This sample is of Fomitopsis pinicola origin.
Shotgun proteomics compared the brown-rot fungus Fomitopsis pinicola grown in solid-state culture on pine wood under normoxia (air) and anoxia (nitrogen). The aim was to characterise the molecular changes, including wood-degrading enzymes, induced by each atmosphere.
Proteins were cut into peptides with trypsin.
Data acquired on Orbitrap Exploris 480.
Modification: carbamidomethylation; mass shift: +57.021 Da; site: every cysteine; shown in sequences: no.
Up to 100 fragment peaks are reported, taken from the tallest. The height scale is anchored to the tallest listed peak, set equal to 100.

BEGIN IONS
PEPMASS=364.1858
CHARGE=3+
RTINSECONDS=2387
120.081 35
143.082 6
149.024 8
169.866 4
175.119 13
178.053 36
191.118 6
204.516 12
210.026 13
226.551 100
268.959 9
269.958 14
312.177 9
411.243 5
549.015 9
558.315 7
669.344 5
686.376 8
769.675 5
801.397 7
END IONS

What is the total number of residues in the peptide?
Peptide length = 9 residues.

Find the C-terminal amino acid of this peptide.
It is arginine (R).

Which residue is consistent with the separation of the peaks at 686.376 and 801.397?
Delta = 115.021; match: aspartate (D) (residue mass 115.027).

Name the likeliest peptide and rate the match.
AAFDQFVHR
Match confidence: 99%
Runners-up: n/a

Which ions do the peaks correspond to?
120.081 -> imm. F, 175.119 -> y1, 312.177 -> y2, 686.376 -> y5, 558.315 -> y4, 801.397 -> y6, 143.082 -> b2, 669.344 -> y5-NH3, 411.243 -> y3

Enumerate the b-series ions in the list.
b2.

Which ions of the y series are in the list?
y1, y2, y3, y4, y5 and y6.